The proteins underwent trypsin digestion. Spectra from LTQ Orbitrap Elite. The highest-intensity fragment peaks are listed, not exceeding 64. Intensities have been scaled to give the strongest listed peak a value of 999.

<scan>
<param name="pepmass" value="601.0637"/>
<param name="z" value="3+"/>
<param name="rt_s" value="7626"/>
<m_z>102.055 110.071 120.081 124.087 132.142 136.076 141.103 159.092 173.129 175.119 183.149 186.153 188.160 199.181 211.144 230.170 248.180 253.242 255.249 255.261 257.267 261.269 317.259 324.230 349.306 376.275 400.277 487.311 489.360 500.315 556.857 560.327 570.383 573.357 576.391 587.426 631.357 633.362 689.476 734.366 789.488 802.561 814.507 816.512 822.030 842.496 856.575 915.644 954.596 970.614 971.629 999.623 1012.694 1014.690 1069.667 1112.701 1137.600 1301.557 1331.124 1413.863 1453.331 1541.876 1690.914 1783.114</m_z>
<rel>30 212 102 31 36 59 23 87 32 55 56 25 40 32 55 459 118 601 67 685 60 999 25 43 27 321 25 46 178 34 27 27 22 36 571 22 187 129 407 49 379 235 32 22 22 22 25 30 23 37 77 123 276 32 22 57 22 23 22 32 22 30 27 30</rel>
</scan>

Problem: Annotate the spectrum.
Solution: 230.170 is tag ion | 324.230 is PIL internal | 376.275 is y(1) | 489.360 is y(2) | 500.315 is b(5)++ | 556.857 is b(6)++ | 576.391 is y(3) | 587.426 is b(1) | 689.476 is y(4) | 789.488 is b(3) | 802.561 is y(5) | 915.644 is y(6) | 971.629 is a(5) | 999.623 is b(5) | 1012.694 is y(7) | 1112.701 is b(6)

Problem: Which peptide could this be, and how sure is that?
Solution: [+229.1629]-K[+229.1629]SDPILISLK[+229.1629] - 0.99

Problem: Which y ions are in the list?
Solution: y1, y2, y3, y4, y5, y6 and y7.